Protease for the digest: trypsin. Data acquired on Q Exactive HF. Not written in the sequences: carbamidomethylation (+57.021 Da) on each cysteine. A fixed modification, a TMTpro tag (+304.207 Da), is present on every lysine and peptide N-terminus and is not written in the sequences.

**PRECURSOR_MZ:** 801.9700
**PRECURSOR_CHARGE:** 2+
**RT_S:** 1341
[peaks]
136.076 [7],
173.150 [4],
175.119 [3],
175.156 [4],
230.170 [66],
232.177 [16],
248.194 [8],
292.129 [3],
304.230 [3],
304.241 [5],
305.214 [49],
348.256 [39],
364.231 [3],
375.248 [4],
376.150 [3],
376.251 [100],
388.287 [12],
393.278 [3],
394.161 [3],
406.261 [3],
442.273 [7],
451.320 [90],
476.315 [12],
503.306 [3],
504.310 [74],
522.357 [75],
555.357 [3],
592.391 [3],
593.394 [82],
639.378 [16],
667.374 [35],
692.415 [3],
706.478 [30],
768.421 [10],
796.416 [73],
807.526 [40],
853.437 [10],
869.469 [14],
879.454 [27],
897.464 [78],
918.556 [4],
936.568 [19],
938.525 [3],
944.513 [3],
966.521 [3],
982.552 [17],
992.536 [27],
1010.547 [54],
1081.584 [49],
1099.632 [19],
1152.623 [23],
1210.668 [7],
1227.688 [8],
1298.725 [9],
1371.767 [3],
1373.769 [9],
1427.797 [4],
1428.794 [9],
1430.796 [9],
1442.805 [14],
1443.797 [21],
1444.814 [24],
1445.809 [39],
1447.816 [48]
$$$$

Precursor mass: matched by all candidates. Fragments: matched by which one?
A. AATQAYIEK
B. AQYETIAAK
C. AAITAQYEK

B, which is AQYETIAAK. In terms of matched b and y ions, the counts are 4 for A, 16 for B and 4 for C.

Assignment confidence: 0.99
Fragment ions:
ion	m/z
y1	451.320
y2	522.357
y3	593.394
y4	706.478
y5	807.526
y6	936.568
y7	1099.632
y8	1227.688
b1	376.251
b2	504.310
b3	667.374
b4	796.416
b5	897.464
b6	1010.547
b7	1081.584
b8	1152.623
y6-H2O	918.556
y8-NH3	1210.668
b5-H2O	879.454
b6-H2O	992.536
a1	348.256
a2	476.315
a3	639.378
a4	768.421
a5	869.469
a6	982.552
int QY	292.129
int YET-H2O	376.150
int YET	394.161
imm(Y)	136.076
tag ion	305.214